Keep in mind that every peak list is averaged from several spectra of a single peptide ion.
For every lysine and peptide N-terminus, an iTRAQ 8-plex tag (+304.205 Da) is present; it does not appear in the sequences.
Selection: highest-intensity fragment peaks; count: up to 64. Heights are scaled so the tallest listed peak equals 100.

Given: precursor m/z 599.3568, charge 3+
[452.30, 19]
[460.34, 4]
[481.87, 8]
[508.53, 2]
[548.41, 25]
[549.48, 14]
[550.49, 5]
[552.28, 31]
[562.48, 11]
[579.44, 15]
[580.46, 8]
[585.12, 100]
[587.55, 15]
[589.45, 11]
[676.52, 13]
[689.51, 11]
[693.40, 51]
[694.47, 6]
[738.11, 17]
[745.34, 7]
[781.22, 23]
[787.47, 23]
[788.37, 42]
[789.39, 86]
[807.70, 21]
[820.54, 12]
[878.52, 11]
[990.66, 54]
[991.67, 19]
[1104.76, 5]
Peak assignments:
mz,ion
460.34,y5++
552.28,b8++
562.48,a3 or y2-NH3
579.44,y2
580.46,y2 13C
676.52,y3-NH3
689.51,b4
693.40,y3
694.47,y3 13C
820.54,b5
990.66,b7
991.67,b7 13C
First choice: LGDVMGILNQK
Certainty: very high, 99%
Mods: only the fixed ones
Bonds covered: 6 of 10
Order taken from the database: L1-V4, Q10-K11

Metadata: The sample material stems from Arabidopsis thaliana. Precursor fragmentation: CID. Expect fragment mass errors of up to 0.5 m/z.